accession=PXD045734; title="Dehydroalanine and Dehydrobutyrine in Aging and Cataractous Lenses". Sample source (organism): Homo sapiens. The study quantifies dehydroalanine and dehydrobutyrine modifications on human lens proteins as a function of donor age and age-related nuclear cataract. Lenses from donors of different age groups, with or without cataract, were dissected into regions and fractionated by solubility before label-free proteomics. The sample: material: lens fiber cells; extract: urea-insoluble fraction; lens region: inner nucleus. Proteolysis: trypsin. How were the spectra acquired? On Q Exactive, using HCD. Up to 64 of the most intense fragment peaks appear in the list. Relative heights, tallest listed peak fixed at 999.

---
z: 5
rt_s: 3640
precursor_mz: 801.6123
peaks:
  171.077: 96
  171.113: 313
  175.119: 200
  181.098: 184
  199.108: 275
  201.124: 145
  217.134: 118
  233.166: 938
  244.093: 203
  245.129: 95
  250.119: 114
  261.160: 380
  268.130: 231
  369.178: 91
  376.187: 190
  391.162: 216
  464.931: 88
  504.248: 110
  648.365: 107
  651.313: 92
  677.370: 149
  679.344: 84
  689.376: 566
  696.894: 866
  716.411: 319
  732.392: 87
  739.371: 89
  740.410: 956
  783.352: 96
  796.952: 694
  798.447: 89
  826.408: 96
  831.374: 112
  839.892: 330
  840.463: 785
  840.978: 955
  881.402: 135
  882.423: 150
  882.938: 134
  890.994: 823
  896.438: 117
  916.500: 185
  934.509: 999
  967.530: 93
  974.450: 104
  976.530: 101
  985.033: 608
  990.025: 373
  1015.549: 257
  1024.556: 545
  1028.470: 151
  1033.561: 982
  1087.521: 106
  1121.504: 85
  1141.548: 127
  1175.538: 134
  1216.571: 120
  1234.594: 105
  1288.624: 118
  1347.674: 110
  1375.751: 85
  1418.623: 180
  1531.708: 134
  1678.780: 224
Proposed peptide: LFDQFFGEHLLESDLFPTSTSLSPFYLRPPSFLR (99%)
Formula: C191H275N43O52
Monoisotopic mass: 4003.0196 Da
Matched intensity: 74%
Bond coverage: 20 of 33
From protein: Alpha-crystallin B chain (CRYAB, P02511)
Order not shown by the fragments: L1-F2, F6-H9, E12-D14, F25-R28, P29-L33
Fragment annotation: 171.113 int PT-CO | 175.119 y(1) | 181.098 int PT-H2O | 199.108 int PT | 201.124 int SL | 217.134 int FP-CO | 233.166 a(2) | 244.093 int DQ | 245.129 int FP | 261.160 b(2) | 376.187 b(3) | 391.162 int FDQ | 464.931 y(11) 3+ | 504.248 b(4) | 648.365 y(10) 2+ | 651.313 b(5) | 689.376 y(18) 3+ | 696.894 y(11) 2+ | 716.411 y(6) | 740.410 y(12) 2+ | 796.952 y(13) 2+ | 831.374 b(14)-NH3 2+ | 839.892 b(14) 2+ | 840.463 y(14) 2+ | 890.994 y(15) 2+ | 896.438 b(15) 2+ | 934.509 y(16) 2+ | 985.033 y(17) 2+ | 1024.556 y(18)-H2O 2+ | 1033.561 y(18) 2+ | 1121.504 b(9) | 1216.571 b(10)-H2O | 1234.594 b(10) | 1347.674 b(11) | 1375.751 y(11)-NH3 | 1678.780 b(14)